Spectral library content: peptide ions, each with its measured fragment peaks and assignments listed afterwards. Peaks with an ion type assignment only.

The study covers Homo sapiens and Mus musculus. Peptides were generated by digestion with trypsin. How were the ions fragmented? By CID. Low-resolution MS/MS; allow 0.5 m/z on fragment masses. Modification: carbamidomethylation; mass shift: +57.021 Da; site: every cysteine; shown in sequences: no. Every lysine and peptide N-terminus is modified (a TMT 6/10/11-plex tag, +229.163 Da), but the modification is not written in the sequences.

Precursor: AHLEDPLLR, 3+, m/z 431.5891
(249.63 6) "y4 2+"
(276.14 13) "b3 2+"
(301.07 5) "b1"
(340.72 38) "b4 2+"
(398.25 100) "b5 2+"
(401.08 7) "y3"
(410.21 7) "a2"
(425.62 22) "precursor-H2O 3+"
(438.10 41) "b2"
(439.15 6) "b2 isotope"
(447.01 13) "b6 2+"
(498.25 62) "y4"
(499.18 15) "y4 isotope"
(613.15 30) "y5"
(614.26 7) "y5 isotope"
(742.32 13) "y6"
(743.42 3) "y6 isotope"
Reliability: high, 99%

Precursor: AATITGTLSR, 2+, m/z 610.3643
(273.21 9) "a1"
(301.04 24) "b1"
(344.19 10) "a2"
(365.06 8) "y7-H2O 2+"
(372.17 27) "b2"
(473.22 19) "b3"
(533.12 9) "y5"
(586.36 24) "b4"
(601.41 100) "precursor-H2O 2+"
(634.14 20) "y6"
(687.19 14) "b5"
(744.45 13) "b6"
(747.42 15) "y7"
(845.52 24) "b7"
(848.40 27) "y8"
(919.58 44) "y9"
(940.36 12) "b8-H2O"
(958.44 20) "b8"
(1045.56 22) "b9"
Reliability: high, 99%

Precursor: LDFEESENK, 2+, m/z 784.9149
(343.17 13) "b1"
(376.34 20) "y1"
(458.15 84) "b2"
(459.15 16) "b2 isotope"
(490.18 26) "y2"
(605.32 14) "b3"
(706.27 62) "y4"
(734.22 28) "b4"
(776.06 80) "precursor-H2O 2+"
(835.40 32) "y5"
(863.26 21) "b5"
(1079.34 19) "b7"
(1080.35 13) "b7 isotope"
(1111.44 100) "y7"
(1112.46 38) "y7 isotope"
Reliability: high, 99%

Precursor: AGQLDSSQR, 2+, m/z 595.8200
(301.21 3) "b1"
(358.09 3) "b2"
(459.09 5) "y4-H2O"
(477.07 86) "y4"
(478.09 13) "y4 isotope"
(486.19 8) "b3"
(599.16 2) "b4"
(705.17 2) "y6"
(714.33 100) "b5"
(801.22 8) "b6"
(802.33 3) "b6 isotope"
(833.39 2) "y7"
(888.57 4) "b7"
(1016.55 7) "b8"
Reliability: high, 99%

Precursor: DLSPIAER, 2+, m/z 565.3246
(175.12 34) "y1"
(287.11 12) "y2-NH3"
(345.08 75) "b1"
(357.99 17) "y3-NH3"
(430.22 13) "a2"
(458.09 25) "b2"
(527.10 16) "b3-H2O"
(545.23 79) "b3"
(546.32 11) "b3 isotope"
(556.52 79) "precursor-H2O 2+"
(585.15 26) "y5"
(642.27 10) "b4"
(672.58 40) "y6"
(755.32 85) "b5"
(756.50 10) "b5 isotope"
(785.30 88) "y7"
(786.30 14) "y7 isotope"
(826.43 73) "b6"
(827.55 12) "b6 isotope"
(927.39 9) "a7"
(955.35 100) "b7"
(956.53 42) "b7 isotope"
Reliability: high, 99%